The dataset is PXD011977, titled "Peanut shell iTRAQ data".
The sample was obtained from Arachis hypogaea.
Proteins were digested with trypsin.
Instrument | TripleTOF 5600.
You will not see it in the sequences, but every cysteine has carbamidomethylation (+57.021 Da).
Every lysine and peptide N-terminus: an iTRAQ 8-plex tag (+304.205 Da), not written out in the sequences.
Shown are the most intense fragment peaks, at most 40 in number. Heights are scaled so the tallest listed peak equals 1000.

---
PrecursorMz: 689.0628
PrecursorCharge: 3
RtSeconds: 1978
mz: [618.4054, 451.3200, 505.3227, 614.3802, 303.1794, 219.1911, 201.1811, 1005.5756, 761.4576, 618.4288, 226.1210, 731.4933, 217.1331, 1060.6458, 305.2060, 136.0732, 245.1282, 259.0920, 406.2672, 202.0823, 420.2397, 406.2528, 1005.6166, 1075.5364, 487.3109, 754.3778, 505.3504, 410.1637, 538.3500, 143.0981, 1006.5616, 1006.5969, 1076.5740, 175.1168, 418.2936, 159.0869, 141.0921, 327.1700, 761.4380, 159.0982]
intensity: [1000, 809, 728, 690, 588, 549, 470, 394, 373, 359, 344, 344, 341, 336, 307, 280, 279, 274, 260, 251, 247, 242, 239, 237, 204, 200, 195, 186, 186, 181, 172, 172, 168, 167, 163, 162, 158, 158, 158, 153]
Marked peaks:
m/z 136.0732: Y immonium
m/z 202.0823: internal SN
m/z 217.1331: internal PF-CO
m/z 226.1210: internal QP
m/z 245.1282: internal PF
m/z 406.2672: b(1)
m/z 451.3200: y(1)
m/z 487.3109: b(2)-H2O
m/z 505.3227: b(2)
m/z 614.3802: y(2)
m/z 618.4054: b(3)
m/z 731.4933: b(4)
m/z 761.4576: y(3)
m/z 1005.5756: y(5)
m/z 1060.6458: b(7)
First choice: TVIISNQPFFYK
Est. probability: 0.99
Formula: C85[13C]14H153N21[15N]2O24
Theoretical neutral mass: 2064.1869 Da
Precursor mass error: -9.8 ppm
Intensity explained: 52%
Backbone bonds with an ion: 8 of 11
Residues whose order the peaks leave open: S5-Q7, P8-F9